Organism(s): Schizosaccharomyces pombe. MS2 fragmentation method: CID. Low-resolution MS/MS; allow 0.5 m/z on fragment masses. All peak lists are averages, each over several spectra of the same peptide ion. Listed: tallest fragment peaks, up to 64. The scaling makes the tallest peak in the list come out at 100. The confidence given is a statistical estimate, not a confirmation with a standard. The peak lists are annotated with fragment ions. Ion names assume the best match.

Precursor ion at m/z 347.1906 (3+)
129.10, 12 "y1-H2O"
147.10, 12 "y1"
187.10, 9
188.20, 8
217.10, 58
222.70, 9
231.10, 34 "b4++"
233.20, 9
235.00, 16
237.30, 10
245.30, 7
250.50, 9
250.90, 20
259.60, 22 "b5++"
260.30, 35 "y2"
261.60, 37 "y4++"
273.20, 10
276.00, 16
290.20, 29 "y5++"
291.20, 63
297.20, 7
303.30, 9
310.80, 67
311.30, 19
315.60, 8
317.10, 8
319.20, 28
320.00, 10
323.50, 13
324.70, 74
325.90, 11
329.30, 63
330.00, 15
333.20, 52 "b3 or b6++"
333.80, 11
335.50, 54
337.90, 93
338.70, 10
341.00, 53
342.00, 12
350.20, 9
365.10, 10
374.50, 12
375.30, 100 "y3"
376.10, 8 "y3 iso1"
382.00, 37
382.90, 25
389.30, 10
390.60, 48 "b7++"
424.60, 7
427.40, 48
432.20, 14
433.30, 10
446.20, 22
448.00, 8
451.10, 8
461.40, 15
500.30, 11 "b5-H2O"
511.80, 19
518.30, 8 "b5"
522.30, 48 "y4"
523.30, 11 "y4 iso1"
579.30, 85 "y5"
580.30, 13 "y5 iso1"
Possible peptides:
* KFGQGFDIK, probability 0.99
Modified residues: none; Monoisotopic mass: 1038.5498 Da; Bonds covered: 5 of 8; Order not shown by the fragments: K1-Q4